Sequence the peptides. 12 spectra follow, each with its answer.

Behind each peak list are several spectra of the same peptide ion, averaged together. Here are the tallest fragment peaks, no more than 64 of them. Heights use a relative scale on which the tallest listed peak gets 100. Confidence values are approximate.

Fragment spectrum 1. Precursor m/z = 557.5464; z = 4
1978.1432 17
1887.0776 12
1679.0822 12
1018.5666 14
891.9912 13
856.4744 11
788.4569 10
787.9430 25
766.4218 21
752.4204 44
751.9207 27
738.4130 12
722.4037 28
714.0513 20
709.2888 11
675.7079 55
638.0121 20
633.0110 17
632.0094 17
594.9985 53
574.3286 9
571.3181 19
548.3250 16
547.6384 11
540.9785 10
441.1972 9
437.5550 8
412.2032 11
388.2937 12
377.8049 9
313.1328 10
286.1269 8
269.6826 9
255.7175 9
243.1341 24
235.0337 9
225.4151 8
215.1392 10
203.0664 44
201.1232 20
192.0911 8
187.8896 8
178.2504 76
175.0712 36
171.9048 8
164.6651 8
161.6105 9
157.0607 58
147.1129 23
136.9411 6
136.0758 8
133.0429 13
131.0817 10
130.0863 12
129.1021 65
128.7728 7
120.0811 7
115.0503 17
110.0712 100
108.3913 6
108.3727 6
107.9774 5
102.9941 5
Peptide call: SDLEAHVESLKEDLLC[+57.0215]LKK
Posterior probability: 0.99
Bond coverage: 12 of 18
Protein: Keratin, type I cytoskeletal 40 (KRT40, Q6A162)
Residues: 207-225
Stretches of unproven order: S9-K11, E12-L15, L17-K18
Interpreted peaks:
1978.1432 17 (n/a)
1887.0776 12 (n/a)
1679.0822 12 (n/a)
1018.5666 14 (y8)
891.9912 13 (y15++)
856.4744 11 (y14++)
788.4569 10 (y13++ M+1)
787.9430 25 (y13++)
766.4218 21 (n/a)
752.4204 44 (n/a)
751.9207 27 (n/a)
738.4130 12 (y12++)
722.4037 28 (n/a)
714.0513 20 (y18+++)
709.2888 11 (n/a)
675.7079 55 (y17+++)
638.0121 20 (y16+++)
633.0110 17 (n/a)
632.0094 17 (n/a)
594.9985 53 (y15+++)
574.3286 9 (n/a)
571.3181 19 (y14+++)
548.3250 16 (y4)
547.6384 11 (n/a)
540.9785 10 (n/a)
441.1972 9 (b8++)
437.5550 8 (n/a)
412.2032 11 (n/a)
388.2937 12 (y3)
377.8049 9 (n/a)
313.1328 10 (n/a)
286.1269 8 (n/a)
269.6826 9 (n/a)
255.7175 9 (n/a)
243.1341 24 (int LE)
235.0337 9 (n/a)
225.4151 8 (n/a)
215.1392 10 (int LE-CO)
203.0664 44 (b2)
201.1232 20 (int SL)
192.0911 8 (n/a)
187.8896 8 (n/a)
178.2504 76 (n/a)
175.0712 36 (a2)
171.9048 8 (n/a)
164.6651 8 (n/a)
161.6105 9 (n/a)
157.0607 58 (n/a)
147.1129 23 (y1)
136.9411 6 (n/a)
136.0758 8 (n/a)
133.0429 13 (imm. C(cam))
131.0817 10 (n/a)
130.0863 12 (y1-NH3)
129.1021 65 (y1-H2O)
128.7728 7 (n/a)
120.0811 7 (n/a)
115.0503 17 (n/a)
110.0712 100 (imm. H)
108.3913 6 (n/a)
108.3727 6 (n/a)
107.9774 5 (n/a)
102.9941 5 (n/a)

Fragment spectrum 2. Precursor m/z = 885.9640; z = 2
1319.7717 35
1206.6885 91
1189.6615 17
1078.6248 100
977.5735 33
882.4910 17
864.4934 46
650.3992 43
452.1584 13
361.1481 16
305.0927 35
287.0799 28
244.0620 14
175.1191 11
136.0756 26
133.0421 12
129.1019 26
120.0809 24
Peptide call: GSC[+57.0215]FIQTLVDVFTKR
Posterior probability: 0.99
Bond coverage: 8 of 14
Protein: Caspase-14 (CASP14, P31944)
Residues: 184-198
Stretches of unproven order: G1-C3, V9-D10, V11-K14
Interpreted peaks:
1319.7717 35 (y11)
1206.6885 91 (y10)
1189.6615 17 (y10-NH3)
1078.6248 100 (y9)
977.5735 33 (y8)
882.4910 17 (n/a)
864.4934 46 (y7)
650.3992 43 (y5)
452.1584 13 (b4)
361.1481 16 (n/a)
305.0927 35 (b3)
287.0799 28 (b3-H2O)
244.0620 14 (n/a)
175.1191 11 (y1)
136.0756 26 (n/a)
133.0421 12 (imm. C(cam))
129.1019 26 (n/a)
120.0809 24 (imm. F)

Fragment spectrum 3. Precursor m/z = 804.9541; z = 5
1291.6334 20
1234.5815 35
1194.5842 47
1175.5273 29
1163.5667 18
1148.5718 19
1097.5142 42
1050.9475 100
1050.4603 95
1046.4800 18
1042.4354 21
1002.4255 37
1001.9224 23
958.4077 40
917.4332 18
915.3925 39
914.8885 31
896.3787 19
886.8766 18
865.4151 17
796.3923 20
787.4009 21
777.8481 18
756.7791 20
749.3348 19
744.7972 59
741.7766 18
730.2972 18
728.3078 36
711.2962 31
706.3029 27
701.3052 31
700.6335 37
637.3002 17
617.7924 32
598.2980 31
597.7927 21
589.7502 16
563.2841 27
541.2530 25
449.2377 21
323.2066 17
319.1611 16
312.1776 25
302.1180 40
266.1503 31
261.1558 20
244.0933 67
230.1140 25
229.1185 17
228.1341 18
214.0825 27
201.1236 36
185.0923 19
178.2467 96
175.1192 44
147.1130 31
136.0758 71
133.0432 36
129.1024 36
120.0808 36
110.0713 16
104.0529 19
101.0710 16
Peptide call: C[+57.0215]PPKNPVQC[+57.0215]LPPASSGC[+57.0215]APSSGGC[+57.0215]GPSSEGGC[+57.0215]FLNHHR
Posterior probability: 0.90
Bond coverage: 14 of 37
Protein: Late cornified envelope protein 3E (LCE3E, Q5T5B0)
Residues: 21-58
Stretches of unproven order: C1-C9, P12-A18, G22-C24, P26-E29, G30-L34
Interpreted peaks:
1291.6334 20 (b11)
1234.5815 35 (n/a)
1194.5842 47 (b10)
1175.5273 29 (n/a)
1163.5667 18 (n/a)
1148.5718 19 (n/a)
1097.5142 42 (y9)
1050.9475 100 (y20++ M+1)
1050.4603 95 (y20++)
1046.4800 18 (n/a)
1042.4354 21 (n/a)
1002.4255 37 (y19++ M+1)
1001.9224 23 (y19++)
958.4077 40 (y18++)
917.4332 18 (n/a)
915.3925 39 (y17++ M+1)
914.8885 31 (y17++)
896.3787 19 (n/a)
886.8766 18 (n/a)
865.4151 17 (n/a)
796.3923 20 (n/a)
787.4009 21 (n/a)
777.8481 18 (y14++)
756.7791 20 (n/a)
749.3348 19 (y13++)
744.7972 59 (n/a)
741.7766 18 (n/a)
730.2972 18 (n/a)
728.3078 36 (n/a)
711.2962 31 (n/a)
706.3029 27 (n/a)
701.3052 31 (n/a)
700.6335 37 (y20+++)
637.3002 17 (n/a)
617.7924 32 (n/a)
598.2980 31 (int PVQC[+57.0215]L)
597.7927 21 (b10++)
589.7502 16 (n/a)
563.2841 27 (y4)
541.2530 25 (b9++)
449.2377 21 (y3)
323.2066 17 (int PPK)
319.1611 16 (n/a)
312.1776 25 (y2)
302.1180 40 (n/a)
266.1503 31 (int PPA)
261.1558 20 (n/a)
244.0933 67 (int EGG)
230.1140 25 (n/a)
229.1185 17 (n/a)
228.1341 18 (n/a)
214.0825 27 (n/a)
201.1236 36 (n/a)
185.0923 19 (n/a)
178.2467 96 (n/a)
175.1192 44 (y1)
147.1130 31 (n/a)
136.0758 71 (n/a)
133.0432 36 (a1)
129.1024 36 (n/a)
120.0808 36 (imm. F)
110.0713 16 (imm. H)
104.0529 19 (n/a)
101.0710 16 (imm. Q)

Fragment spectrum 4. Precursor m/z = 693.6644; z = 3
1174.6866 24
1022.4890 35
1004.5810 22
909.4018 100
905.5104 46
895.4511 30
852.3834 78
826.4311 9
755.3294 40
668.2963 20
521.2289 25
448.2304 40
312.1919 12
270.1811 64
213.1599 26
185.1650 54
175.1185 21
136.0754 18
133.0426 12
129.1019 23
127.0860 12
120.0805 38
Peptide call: TPLLGTDQC[+57.0215]ALGPSFWC[+57.0215]R
Posterior probability: 0.99
Bond coverage: 9 of 17
Protein: Proactivator polypeptide-like 1 (PSAPL1, Q6NUJ1)
Residues: 474-491
Stretches of unproven order: T1-L3, L4-Q8, C9-A10, W16-C17
Interpreted peaks:
1174.6866 24 (n/a)
1022.4890 35 (y8)
1004.5810 22 (n/a)
909.4018 100 (y7)
905.5104 46 (n/a)
895.4511 30 (n/a)
852.3834 78 (y6)
826.4311 9 (b8)
755.3294 40 (y5)
668.2963 20 (y4)
521.2289 25 (y3)
448.2304 40 (n/a)
312.1919 12 (b3)
270.1811 64 (n/a)
213.1599 26 (n/a)
185.1650 54 (n/a)
175.1185 21 (y1)
136.0754 18 (n/a)
133.0426 12 (imm. C(cam))
129.1019 23 (n/a)
127.0860 12 (n/a)
120.0805 38 (imm. F)

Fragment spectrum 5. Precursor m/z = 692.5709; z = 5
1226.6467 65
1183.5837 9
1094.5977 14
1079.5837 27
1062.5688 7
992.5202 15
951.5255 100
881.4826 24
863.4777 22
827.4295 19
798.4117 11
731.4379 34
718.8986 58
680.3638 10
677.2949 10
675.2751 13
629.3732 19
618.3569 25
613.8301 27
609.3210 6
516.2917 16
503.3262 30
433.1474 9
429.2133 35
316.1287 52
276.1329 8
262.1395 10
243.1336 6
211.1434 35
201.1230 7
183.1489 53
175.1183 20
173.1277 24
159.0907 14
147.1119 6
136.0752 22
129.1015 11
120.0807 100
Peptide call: WELLQQMNVGTRPINLEPIFQGYIDSLKR
Posterior probability: 0.90
Bond coverage: 11 of 28
Protein: Keratin, type II cytoskeletal 2 epidermal (KRT2, P35908)
Residues: 210-238
Stretches of unproven order: W1-E2, L4-Q6, M7-E17, P18-I19, G22-Y23, S26-K28
Interpreted peaks:
1226.6467 65 (y10)
1183.5837 9 (n/a)
1094.5977 14 (n/a)
1079.5837 27 (y9)
1062.5688 7 (n/a)
992.5202 15 (n/a)
951.5255 100 (y8)
881.4826 24 (n/a)
863.4777 22 (n/a)
827.4295 19 (n/a)
798.4117 11 (b6)
731.4379 34 (y6)
718.8986 58 (y12++)
680.3638 10 (n/a)
677.2949 10 (n/a)
675.2751 13 (n/a)
629.3732 19 (n/a)
618.3569 25 (y5)
613.8301 27 (y10++)
609.3210 6 (n/a)
516.2917 16 (n/a)
503.3262 30 (y4)
433.1474 9 (n/a)
429.2133 35 (b3)
316.1287 52 (b2)
276.1329 8 (int FQ)
262.1395 10 (n/a)
243.1336 6 (int EL)
211.1434 35 (int PI)
201.1230 7 (int SL)
183.1489 53 (int PI-CO)
175.1183 20 (y1)
173.1277 24 (int SL-CO)
159.0907 14 (imm. W)
147.1119 6 (n/a)
136.0752 22 (imm. Y)
129.1015 11 (n/a)
120.0807 100 (imm. F)

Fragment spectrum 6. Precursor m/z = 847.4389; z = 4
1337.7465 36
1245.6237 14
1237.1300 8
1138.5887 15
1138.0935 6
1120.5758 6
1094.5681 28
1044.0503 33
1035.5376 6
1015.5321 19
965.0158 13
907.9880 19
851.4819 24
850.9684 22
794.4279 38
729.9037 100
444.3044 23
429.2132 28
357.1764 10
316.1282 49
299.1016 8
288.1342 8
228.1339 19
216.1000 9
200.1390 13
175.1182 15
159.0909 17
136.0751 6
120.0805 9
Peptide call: WELLQQVNTSTGTNNLEPLLENYIGDLRR
Posterior probability: 0.99
Bond coverage: 14 of 28
Protein: Keratin, type II cytoskeletal 1b (KRT77, Q7Z794)
Residues: 196-224
Stretches of unproven order: W1-E2, L4-V7, N8-T9, P18-D26, L27-R28
Interpreted peaks:
1337.7465 36 (n/a)
1245.6237 14 (y22++)
1237.1300 8 (y22-NH3++)
1138.5887 15 (y20++ M+1)
1138.0935 6 (y20++)
1120.5758 6 (n/a)
1094.5681 28 (y19++)
1044.0503 33 (y18++)
1035.5376 6 (y18-NH3++)
1015.5321 19 (y17++)
965.0158 13 (y16++)
907.9880 19 (y15++)
851.4819 24 (y14++ M+1)
850.9684 22 (y14++)
794.4279 38 (y13++)
729.9037 100 (y12++)
444.3044 23 (y3)
429.2132 28 (b3)
357.1764 10 (int NLE)
316.1282 49 (b2)
299.1016 8 (n/a)
288.1342 8 (a2)
228.1339 19 (int QV)
216.1000 9 (int NT)
200.1390 13 (int QV-CO)
175.1182 15 (y1)
159.0909 17 (imm. W)
136.0751 6 (imm. Y)
120.0805 9 (n/a)

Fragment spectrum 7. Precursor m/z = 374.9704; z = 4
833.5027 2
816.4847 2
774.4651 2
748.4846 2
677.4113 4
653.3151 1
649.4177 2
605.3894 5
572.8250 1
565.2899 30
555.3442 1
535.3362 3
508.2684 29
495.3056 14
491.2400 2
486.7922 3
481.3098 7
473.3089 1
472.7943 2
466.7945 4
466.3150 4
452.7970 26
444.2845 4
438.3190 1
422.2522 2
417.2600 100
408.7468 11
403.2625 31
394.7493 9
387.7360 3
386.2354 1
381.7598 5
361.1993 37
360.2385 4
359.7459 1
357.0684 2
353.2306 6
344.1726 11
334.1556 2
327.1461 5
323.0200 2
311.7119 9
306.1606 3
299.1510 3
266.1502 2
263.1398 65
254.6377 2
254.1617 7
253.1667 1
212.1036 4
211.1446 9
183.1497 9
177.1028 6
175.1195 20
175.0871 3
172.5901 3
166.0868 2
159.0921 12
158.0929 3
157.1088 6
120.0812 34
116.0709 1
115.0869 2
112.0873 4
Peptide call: RPVIRPNVGFWR
Posterior probability: 0.99
Bond coverage: 10 of 11
Protein: Dual specificity protein phosphatase 14 (DUSP14, O95147)
Residues: 145-156
Stretches of unproven order: R1-P2
Interpreted peaks:
833.5027 2 (n/a)
816.4847 2 (b7-NH3)
774.4651 2 (n/a)
748.4846 2 (n/a)
677.4113 4 (int PVIRPN)
653.3151 1 (n/a)
649.4177 2 (n/a)
605.3894 5 (b5-NH3)
572.8250 1 (y9++)
565.2899 30 (y4)
555.3442 1 (n/a)
535.3362 3 (n/a)
508.2684 29 (y3)
495.3056 14 (b9++)
491.2400 2 (y3-NH3)
486.7922 3 (b9-NH3++)
481.3098 7 (n/a)
473.3089 1 (n/a)
472.7943 2 (n/a)
466.7945 4 (b8++)
466.3150 4 (b4)
452.7970 26 (n/a)
444.2845 4 (n/a)
438.3190 1 (a4)
422.2522 2 (n/a)
417.2600 100 (b7++)
408.7468 11 (b7-NH3++)
403.2625 31 (n/a)
394.7493 9 (n/a)
387.7360 3 (n/a)
386.2354 1 (n/a)
381.7598 5 (n/a)
361.1993 37 (y2)
360.2385 4 (b6++)
359.7459 1 (n/a)
357.0684 2 (n/a)
353.2306 6 (b3)
344.1726 11 (y2-NH3)
334.1556 2 (int FW)
327.1461 5 (n/a)
323.0200 2 (n/a)
311.7119 9 (b5++)
306.1606 3 (int FW-CO)
299.1510 3 (n/a)
266.1502 2 (n/a)
263.1398 65 (n/a)
254.6377 2 (y3++)
254.1617 7 (b2)
253.1667 1 (n/a)
212.1036 4 (int PN)
211.1446 9 (n/a)
183.1497 9 (n/a)
177.1028 6 (n/a)
175.1195 20 (y1)
175.0871 3 (n/a)
172.5901 3 (y2-NH3++)
166.0868 2 (n/a)
159.0921 12 (imm. W)
158.0929 3 (y1-NH3)
157.1088 6 (y1-H2O)
120.0812 34 (imm. F)
116.0709 1 (n/a)
115.0869 2 (n/a)
112.0873 4 (imm. R-NH3)

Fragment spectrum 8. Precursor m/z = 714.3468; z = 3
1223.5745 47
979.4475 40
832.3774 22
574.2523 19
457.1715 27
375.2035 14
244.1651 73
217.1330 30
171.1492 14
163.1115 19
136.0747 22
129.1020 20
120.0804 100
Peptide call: EDFTVVVQPFFENVDMPK
Posterior probability: 0.90
Bond coverage: 5 of 17
Protein: Phospholipase B1, membrane-associated (PLB1, Q6P1J6)
Residues: 621-638
Stretches of unproven order: E1-Q8, P9-F10, E12-D15, P17-K18
Interpreted peaks:
1223.5745 47 (y10)
979.4475 40 (y8)
832.3774 22 (y7)
574.2523 19 (b5-H2O)
457.1715 27 (n/a)
375.2035 14 (y3)
244.1651 73 (y2)
217.1330 30 (n/a)
171.1492 14 (n/a)
163.1115 19 (n/a)
136.0747 22 (n/a)
129.1020 20 (y1-H2O)
120.0804 100 (imm. F)

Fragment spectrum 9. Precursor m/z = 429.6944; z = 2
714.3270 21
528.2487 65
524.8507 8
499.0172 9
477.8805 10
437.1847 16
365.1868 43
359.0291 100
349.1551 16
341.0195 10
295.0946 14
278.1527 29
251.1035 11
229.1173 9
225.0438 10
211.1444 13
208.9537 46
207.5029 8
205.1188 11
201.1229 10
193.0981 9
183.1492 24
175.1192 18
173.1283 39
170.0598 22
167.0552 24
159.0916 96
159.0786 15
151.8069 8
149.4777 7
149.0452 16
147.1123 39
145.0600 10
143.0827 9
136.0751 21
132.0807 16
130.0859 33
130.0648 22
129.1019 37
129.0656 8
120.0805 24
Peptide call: GSWYSMK
Posterior probability: 0.99
Bond coverage: 5 of 6
Stretches of unproven order: G1-S2
Interpreted peaks:
714.3270 21 (y5)
528.2487 65 (y4)
524.8507 8 (n/a)
499.0172 9 (n/a)
477.8805 10 (n/a)
437.1847 16 (int SWY)
365.1868 43 (y3)
359.0291 100 (n/a)
349.1551 16 (y5-NH3++)
341.0195 10 (n/a)
295.0946 14 (n/a)
278.1527 29 (y2)
251.1035 11 (n/a)
229.1173 9 (n/a)
225.0438 10 (n/a)
211.1444 13 (n/a)
208.9537 46 (n/a)
207.5029 8 (n/a)
205.1188 11 (n/a)
201.1229 10 (n/a)
193.0981 9 (n/a)
183.1492 24 (n/a)
175.1192 18 (n/a)
173.1283 39 (n/a)
170.0598 22 (n/a)
167.0552 24 (n/a)
159.0916 96 (imm. W)
159.0786 15 (n/a)
151.8069 8 (n/a)
149.4777 7 (n/a)
149.0452 16 (n/a)
147.1123 39 (y1)
145.0600 10 (b2)
143.0827 9 (n/a)
136.0751 21 (imm. Y)
132.0807 16 (n/a)
130.0859 33 (y1-NH3)
130.0648 22 (n/a)
129.1019 37 (y1-H2O)
129.0656 8 (n/a)
120.0805 24 (n/a)

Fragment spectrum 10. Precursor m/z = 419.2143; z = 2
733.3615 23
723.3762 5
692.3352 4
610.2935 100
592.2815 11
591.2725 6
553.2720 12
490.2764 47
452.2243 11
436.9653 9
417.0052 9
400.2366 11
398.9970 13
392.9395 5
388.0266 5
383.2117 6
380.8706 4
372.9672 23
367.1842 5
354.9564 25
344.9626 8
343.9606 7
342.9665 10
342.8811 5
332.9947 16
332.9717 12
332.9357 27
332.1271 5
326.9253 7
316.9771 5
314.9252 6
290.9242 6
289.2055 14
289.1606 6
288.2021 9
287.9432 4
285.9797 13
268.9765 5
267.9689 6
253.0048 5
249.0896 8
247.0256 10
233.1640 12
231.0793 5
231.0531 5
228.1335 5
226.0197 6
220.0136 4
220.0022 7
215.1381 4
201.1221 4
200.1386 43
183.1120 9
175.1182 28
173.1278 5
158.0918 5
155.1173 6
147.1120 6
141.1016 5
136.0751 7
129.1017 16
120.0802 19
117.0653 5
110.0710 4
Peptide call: NLGTYNR
Posterior probability: 0.99
Bond coverage: 6 of 6
Protein: Group IIE secretory phospholipase A2 (PLA2G2E, Q9NZK7)
Residues: 119-125
Stretches of unproven order: none
Interpreted peaks:
733.3615 23 (n/a)
723.3762 5 (y6)
692.3352 4 (n/a)
610.2935 100 (y5)
592.2815 11 (y5-H2O)
591.2725 6 (n/a)
553.2720 12 (y4)
490.2764 47 (n/a)
452.2243 11 (y3)
436.9653 9 (n/a)
417.0052 9 (n/a)
400.2366 11 (n/a)
398.9970 13 (n/a)
392.9395 5 (n/a)
388.0266 5 (n/a)
383.2117 6 (n/a)
380.8706 4 (n/a)
372.9672 23 (n/a)
367.1842 5 (n/a)
354.9564 25 (n/a)
344.9626 8 (n/a)
343.9606 7 (n/a)
342.9665 10 (n/a)
342.8811 5 (n/a)
332.9947 16 (n/a)
332.9717 12 (n/a)
332.9357 27 (n/a)
332.1271 5 (n/a)
326.9253 7 (n/a)
316.9771 5 (n/a)
314.9252 6 (n/a)
290.9242 6 (n/a)
289.2055 14 (n/a)
289.1606 6 (y2)
288.2021 9 (n/a)
287.9432 4 (n/a)
285.9797 13 (n/a)
268.9765 5 (n/a)
267.9689 6 (n/a)
253.0048 5 (n/a)
249.0896 8 (n/a)
247.0256 10 (n/a)
233.1640 12 (n/a)
231.0793 5 (n/a)
231.0531 5 (n/a)
228.1335 5 (b2)
226.0197 6 (n/a)
220.0136 4 (n/a)
220.0022 7 (n/a)
215.1381 4 (n/a)
201.1221 4 (n/a)
200.1386 43 (a2)
183.1120 9 (n/a)
175.1182 28 (y1)
173.1278 5 (n/a)
158.0918 5 (y1-NH3)
155.1173 6 (n/a)
147.1120 6 (n/a)
141.1016 5 (n/a)
136.0751 7 (imm. Y)
129.1017 16 (n/a)
120.0802 19 (n/a)
117.0653 5 (n/a)
110.0710 4 (n/a)

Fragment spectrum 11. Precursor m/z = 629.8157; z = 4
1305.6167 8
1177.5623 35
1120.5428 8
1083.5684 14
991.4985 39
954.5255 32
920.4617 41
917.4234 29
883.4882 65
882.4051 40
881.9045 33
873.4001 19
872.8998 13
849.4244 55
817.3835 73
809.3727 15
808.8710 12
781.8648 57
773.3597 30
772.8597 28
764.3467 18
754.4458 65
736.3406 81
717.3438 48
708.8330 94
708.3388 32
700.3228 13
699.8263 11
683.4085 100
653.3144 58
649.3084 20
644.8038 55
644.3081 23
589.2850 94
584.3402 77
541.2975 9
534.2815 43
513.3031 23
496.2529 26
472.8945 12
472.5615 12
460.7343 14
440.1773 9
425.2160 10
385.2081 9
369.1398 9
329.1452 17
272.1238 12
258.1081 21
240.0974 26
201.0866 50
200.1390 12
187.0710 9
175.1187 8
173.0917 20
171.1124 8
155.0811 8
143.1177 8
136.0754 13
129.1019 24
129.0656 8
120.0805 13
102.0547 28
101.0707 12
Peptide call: AKLEAAVAEAEQQGEAALSDARC[+57.0215]K
Posterior probability: 0.99
Bond coverage: 17 of 23
Protein: Keratin, type II cuticular Hb5 (KRT85, P78386)
Residues: 361-384
Stretches of unproven order: A1-K2, L3-A5, A21-K24
Interpreted peaks:
1305.6167 8 (y12)
1177.5623 35 (y11)
1120.5428 8 (y10)
1083.5684 14 (b11)
991.4985 39 (y9)
954.5255 32 (b10)
920.4617 41 (y8)
917.4234 29 (y17++)
883.4882 65 (b9)
882.4051 40 (y16++ M+1)
881.9045 33 (y16++)
873.4001 19 (y16-H2O++ M+1)
872.8998 13 (y16-H2O++)
849.4244 55 (y7)
817.3835 73 (y15++)
809.3727 15 (y15-NH3++ M+1)
808.8710 12 (y15-NH3++)
781.8648 57 (y14++)
773.3597 30 (y14-H2O++ M+1)
772.8597 28 (y14-H2O++)
764.3467 18 (n/a)
754.4458 65 (b8)
736.3406 81 (y6)
717.3438 48 (y13++)
708.8330 94 (y13-NH3++)
708.3388 32 (y13-H2O++)
700.3228 13 (n/a)
699.8263 11 (n/a)
683.4085 100 (b7)
653.3144 58 (y12++)
649.3084 20 (y5)
644.8038 55 (y12-NH3++)
644.3081 23 (y12-H2O++)
589.2850 94 (y11++)
584.3402 77 (b6)
541.2975 9 (n/a)
534.2815 43 (y4)
513.3031 23 (b5)
496.2529 26 (y9++)
472.8945 12 (n/a)
472.5615 12 (n/a)
460.7343 14 (y8++)
440.1773 9 (n/a)
425.2160 10 (y7++)
385.2081 9 (int LEAA)
369.1398 9 (n/a)
329.1452 17 (int AEQ)
272.1238 12 (int EAA)
258.1081 21 (int EQ)
240.0974 26 (int EQ-H2O)
201.0866 50 (int EA)
200.1390 12 (b2)
187.0710 9 (int GE)
175.1187 8 (n/a)
173.0917 20 (int EA-CO)
171.1124 8 (int AV)
155.0811 8 (n/a)
143.1177 8 (int AV-CO)
136.0754 13 (n/a)
129.1019 24 (y1-H2O)
129.0656 8 (n/a)
120.0805 13 (n/a)
102.0547 28 (imm. E)
101.0707 12 (imm. Q)

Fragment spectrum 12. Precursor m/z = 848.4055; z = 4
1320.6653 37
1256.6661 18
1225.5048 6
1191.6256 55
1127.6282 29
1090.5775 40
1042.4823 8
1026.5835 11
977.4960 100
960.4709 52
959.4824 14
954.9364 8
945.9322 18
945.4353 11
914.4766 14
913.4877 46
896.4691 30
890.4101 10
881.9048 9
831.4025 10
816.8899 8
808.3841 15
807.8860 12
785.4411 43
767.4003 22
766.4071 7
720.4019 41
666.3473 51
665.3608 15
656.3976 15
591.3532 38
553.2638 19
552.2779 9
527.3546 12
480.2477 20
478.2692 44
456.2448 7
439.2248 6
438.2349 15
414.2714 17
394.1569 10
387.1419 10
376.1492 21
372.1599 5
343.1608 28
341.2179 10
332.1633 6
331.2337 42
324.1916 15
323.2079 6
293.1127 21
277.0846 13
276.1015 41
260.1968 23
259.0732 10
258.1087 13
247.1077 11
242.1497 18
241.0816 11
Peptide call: QVLDNLTM[+15.9949]EKSDLEM[+15.9949]QYETLQEELM[+15.9949]ALK
Posterior probability: 0.90
Bond coverage: 13 of 27
Protein: Keratin, type I cytoskeletal 9 (KRT9, P35527)
Residues: 262-289
Stretches of unproven order: Q1-L3, N5-E14, Q16-Y17, Q21-E22, L27-K28
Interpreted peaks:
1320.6653 37 (y11)
1256.6661 18 (y11-CH4SO)
1225.5048 6 (n/a)
1191.6256 55 (y10)
1127.6282 29 (y10-CH4SO)
1090.5775 40 (y9)
1042.4823 8 (b9-H2O)
1026.5835 11 (y9-CH4SO)
977.4960 100 (y8)
960.4709 52 (y8-NH3)
959.4824 14 (y8-H2O)
954.9364 8 (n/a)
945.9322 18 (b16-NH3++)
945.4353 11 (b16-H2O++)
914.4766 14 (y8-CH4SO M+1)
913.4877 46 (y8-CH4SO)
896.4691 30 (n/a)
890.4101 10 (b15++)
881.9048 9 (b15-NH3++)
831.4025 10 (n/a)
816.8899 8 (b14++)
808.3841 15 (b14-NH3++)
807.8860 12 (b14-H2O++)
785.4411 43 (y7-CH4SO)
767.4003 22 (n/a)
766.4071 7 (b7-H2O)
720.4019 41 (y6)
666.3473 51 (b6-NH3)
665.3608 15 (b6-H2O)
656.3976 15 (y6-CH4SO)
591.3532 38 (y5)
553.2638 19 (b5-NH3)
552.2779 9 (b5-H2O)
527.3546 12 (y5-CH4SO)
480.2477 20 (y8-H2O++)
478.2692 44 (y4)
456.2448 7 (b4)
439.2248 6 (n/a)
438.2349 15 (b4-H2O)
414.2714 17 (y4-CH4SO)
394.1569 10 (int YET)
387.1419 10 (n/a)
376.1492 21 (int YET-H2O)
372.1599 5 (n/a)
343.1608 28 (int LDN)
341.2179 10 (b3)
332.1633 6 (int LM[+15.9949]A)
331.2337 42 (y3)
324.1916 15 (b3-NH3)
323.2079 6 (b3-H2O)
293.1127 21 (int YE)
277.0846 13 (int M[+15.9949]E)
276.1015 41 (int M[+15.9949]Q)
260.1968 23 (y2)
259.0732 10 (int M[+15.9949]E-H2O)
258.1087 13 (int QE)
247.1077 11 (n/a)
242.1497 18 (int LQ)
241.0816 11 (n/a)

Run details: Sample from Homo sapiens. Fragmentation was carried out by HCD.